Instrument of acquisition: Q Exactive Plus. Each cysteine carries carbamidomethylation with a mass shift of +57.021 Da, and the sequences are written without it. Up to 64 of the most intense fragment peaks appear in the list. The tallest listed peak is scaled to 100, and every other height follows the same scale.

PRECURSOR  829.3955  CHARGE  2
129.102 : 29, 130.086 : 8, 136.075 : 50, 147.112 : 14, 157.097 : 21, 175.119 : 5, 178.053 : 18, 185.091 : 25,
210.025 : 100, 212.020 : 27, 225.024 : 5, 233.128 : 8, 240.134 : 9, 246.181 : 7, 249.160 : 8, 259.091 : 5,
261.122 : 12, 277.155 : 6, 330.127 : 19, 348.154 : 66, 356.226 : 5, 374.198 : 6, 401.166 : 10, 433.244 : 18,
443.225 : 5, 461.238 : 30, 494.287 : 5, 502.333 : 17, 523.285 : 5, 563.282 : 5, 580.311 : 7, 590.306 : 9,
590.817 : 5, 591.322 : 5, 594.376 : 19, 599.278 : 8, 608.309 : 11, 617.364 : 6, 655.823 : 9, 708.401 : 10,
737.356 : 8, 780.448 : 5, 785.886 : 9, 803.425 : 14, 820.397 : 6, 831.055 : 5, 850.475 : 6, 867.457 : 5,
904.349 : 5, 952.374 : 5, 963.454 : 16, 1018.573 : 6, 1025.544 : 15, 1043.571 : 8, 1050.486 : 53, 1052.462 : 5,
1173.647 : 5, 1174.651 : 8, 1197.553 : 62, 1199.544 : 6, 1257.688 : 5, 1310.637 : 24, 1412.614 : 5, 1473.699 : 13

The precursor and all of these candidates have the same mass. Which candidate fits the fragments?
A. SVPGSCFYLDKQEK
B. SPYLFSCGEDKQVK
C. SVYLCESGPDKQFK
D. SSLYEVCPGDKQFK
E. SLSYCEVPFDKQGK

Option: B; peptide: SPYLFSCGEDKQVK.

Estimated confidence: 0.99
Fragment assignments: [(147.112, "y1"), (246.181, "y2"), (502.333, "y4"), (617.364, "y5"), (803.425, "y7"), (963.454, "y8"), (1050.486, "y9"), (1197.553, "y10"), (599.278, "y10++"), (1310.637, "y11"), (655.823, "y11++"), (1473.699, "y12"), (737.356, "y12++"), (785.886, "y13++"), (185.091, "b2"), (348.154, "b3"), (461.238, "b4"), (608.309, "b5"), (1412.614, "b12"), (129.102, "y1-H2O"), (130.086, "y1-NH3"), (356.226, "y3-H2O"), (443.225, "b4-H2O"), (157.097, "a2"), (433.244, "a4"), (580.311, "a5"), (820.397, "precursor-H2O++"), (233.128, "int(PY-CO)"), (249.160, "int(YL-CO)"), (261.122, "int(PY)"), (277.155, "int(YL)"), (136.075, "Imm-Y")]